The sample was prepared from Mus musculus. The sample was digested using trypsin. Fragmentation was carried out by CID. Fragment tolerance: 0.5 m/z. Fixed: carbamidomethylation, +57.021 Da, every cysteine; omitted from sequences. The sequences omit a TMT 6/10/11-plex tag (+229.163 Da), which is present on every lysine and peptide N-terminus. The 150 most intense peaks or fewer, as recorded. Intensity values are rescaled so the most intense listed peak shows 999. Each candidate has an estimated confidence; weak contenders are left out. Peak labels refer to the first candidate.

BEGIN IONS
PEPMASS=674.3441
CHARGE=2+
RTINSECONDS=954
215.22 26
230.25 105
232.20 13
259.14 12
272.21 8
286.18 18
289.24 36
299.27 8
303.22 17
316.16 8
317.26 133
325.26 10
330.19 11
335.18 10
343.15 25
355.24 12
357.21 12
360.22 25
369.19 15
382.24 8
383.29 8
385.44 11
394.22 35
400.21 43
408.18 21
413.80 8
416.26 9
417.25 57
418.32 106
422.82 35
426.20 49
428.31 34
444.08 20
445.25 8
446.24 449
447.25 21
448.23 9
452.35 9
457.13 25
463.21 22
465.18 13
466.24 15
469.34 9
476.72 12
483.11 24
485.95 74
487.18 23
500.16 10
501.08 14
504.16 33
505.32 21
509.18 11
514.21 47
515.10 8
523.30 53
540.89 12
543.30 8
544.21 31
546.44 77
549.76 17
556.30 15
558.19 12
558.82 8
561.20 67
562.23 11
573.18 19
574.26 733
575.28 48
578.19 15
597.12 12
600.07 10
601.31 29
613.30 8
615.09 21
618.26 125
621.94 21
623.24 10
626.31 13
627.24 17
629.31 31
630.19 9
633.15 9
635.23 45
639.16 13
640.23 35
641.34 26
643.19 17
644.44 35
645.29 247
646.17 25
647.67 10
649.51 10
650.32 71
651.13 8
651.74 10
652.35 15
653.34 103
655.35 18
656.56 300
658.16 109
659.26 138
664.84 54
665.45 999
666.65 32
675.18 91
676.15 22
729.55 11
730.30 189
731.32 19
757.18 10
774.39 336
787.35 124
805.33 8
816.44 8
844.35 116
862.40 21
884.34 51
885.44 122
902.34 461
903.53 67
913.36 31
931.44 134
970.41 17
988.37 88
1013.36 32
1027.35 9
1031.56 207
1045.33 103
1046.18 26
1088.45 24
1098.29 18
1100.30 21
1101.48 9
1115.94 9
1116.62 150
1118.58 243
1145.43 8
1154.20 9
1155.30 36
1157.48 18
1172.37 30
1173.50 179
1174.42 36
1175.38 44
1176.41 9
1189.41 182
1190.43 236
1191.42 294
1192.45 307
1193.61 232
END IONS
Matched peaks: 360.22 y4, 417.25 y5, 504.16 y6, 561.20 y7, 618.26 y8, 774.39 y10, 902.34 y11, 1031.56 y12, 317.26 b1, 446.24 b2, 574.26 b3, 730.30 b5, 787.35 b6, 844.35 b7, 931.44 b8, 988.37 b9, 1116.62 b11, 1173.50 b12, 343.15 y4-NH3, 400.21 y5-NH3, 544.21 y7-NH3, 601.31 y8-NH3, 658.16 y9-NH3, 884.34 y11-H2O, 885.44 y11-NH3, 1013.36 y12-H2O, 428.31 b2-H2O, 913.36 b8-H2O, 289.24 a1, 418.32 a2, 645.29 a4, 665.45 precursor-H2O^2+, 447.25 b2 M+1, 562.23 y7 M+1, 575.28 b3 M+1, 731.32 b5 M+1, 1174.42 b12 M+1
Candidates, best first:
1) SEQVGGGSGGAGR: firm
Modified residues: only the fixed ones; Molecular formula: C50[13C]4H91N18[15N]O21; Calculated mass: 1346.6741 Da; Explained intensity: 57%; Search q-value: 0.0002; Protein match: Synapsin-1 (Syn1, O88935); Residues: 96-108; Taxon: Mus musculus; Precursor neutral mass: 1346.674 Da; Specificity: one end was not made by the enzyme